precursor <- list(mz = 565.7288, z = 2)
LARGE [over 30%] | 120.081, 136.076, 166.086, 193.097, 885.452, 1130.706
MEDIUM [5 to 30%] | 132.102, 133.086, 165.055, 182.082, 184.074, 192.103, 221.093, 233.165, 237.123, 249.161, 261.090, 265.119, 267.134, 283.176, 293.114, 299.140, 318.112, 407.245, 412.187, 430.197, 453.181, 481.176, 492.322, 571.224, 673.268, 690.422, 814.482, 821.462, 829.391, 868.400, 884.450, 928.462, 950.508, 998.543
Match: GYMEGYYTF
Match confidence: near certain
Also possible: none close
Modified residues: none; Chemical formula: C54H67N9O16S; Calculated monoisotopic mass: 1129.4426 Da; Precursor mass error: +0.4 ppm; Share of listed intensity explained: 51%; Protein: F-box only protein 3 (FBXO3, Q9UK99); Location: 374-382; Taxon: Homo sapiens; Measured neutral mass: 1129.443 Da; Order taken from the database: G1-Y2, M3-E4, G5-Y6
Fragment assignments: imm(F) at 120.081 | imm(Y) at 136.076 | a2 at 193.097 | y1 at 166.086 | y2 at 267.134 | YT internal at 265.119 | YT-CO internal at 237.123 | y3-H2O at 412.187 | ME internal at 261.090 | b4 at 481.176 | MEG internal at 318.112 | b2 at 221.093 | y3 at 430.197 | a4 at 453.181

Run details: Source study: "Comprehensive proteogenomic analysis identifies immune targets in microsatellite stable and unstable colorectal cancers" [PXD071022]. Source organism: Homo sapiens. Recorded for this sample: material: primary tumor tissue (colon); clinical group: mucinous adenocarcinoma; extract: HLA class I peptides (W6/32 immunoprecipitation). No protease step here; the peptides were measured undigested. Source instrument: Orbitrap Ascend.